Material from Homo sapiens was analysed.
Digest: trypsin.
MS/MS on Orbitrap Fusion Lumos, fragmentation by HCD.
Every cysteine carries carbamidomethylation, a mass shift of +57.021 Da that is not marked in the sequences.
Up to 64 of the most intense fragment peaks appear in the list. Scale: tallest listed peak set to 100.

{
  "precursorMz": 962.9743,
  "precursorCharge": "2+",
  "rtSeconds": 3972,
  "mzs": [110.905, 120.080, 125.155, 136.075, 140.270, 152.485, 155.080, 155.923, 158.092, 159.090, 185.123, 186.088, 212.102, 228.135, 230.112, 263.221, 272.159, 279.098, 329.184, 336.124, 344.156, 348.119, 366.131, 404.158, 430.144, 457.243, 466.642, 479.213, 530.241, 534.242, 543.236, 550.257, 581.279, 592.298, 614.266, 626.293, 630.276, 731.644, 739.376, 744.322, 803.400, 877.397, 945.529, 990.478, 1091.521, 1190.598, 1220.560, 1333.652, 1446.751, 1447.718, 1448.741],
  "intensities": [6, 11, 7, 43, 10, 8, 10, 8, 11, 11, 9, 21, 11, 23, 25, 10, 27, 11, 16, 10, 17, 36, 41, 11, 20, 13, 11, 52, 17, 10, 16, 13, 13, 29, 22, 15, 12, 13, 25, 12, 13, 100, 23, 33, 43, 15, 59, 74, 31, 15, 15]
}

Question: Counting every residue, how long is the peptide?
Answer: Length: 16 residues.

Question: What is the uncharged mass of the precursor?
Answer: Taking the proton mass 1.00728 off the m/z and then multiplying by 2 gives 1923.934 Da.

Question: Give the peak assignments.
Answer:
- 272.16: y2 +SR(+10.01)
- 550.26: y4 +YD
- 877.40: y7 +PTE
- 990.48: y8 +L
- 1091.52: y9 +T
- 1220.56: y10 +E
- 1333.65: y11 +L
- 1446.75: y12 +I
- 366.13: b3 +DSY
- 479.21: b4 +L
- 592.30: b5 +I
- 348.12: b3-H2O
- 279.10: internal YD
- 136.08: Y immonium

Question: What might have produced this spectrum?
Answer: DSYLILETLPTEYDSR(+10.01)
ID confidence: very strong

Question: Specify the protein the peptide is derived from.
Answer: 26S proteasome regulatory subunit 6A (PSMC3, P17980), residues 156 to 171.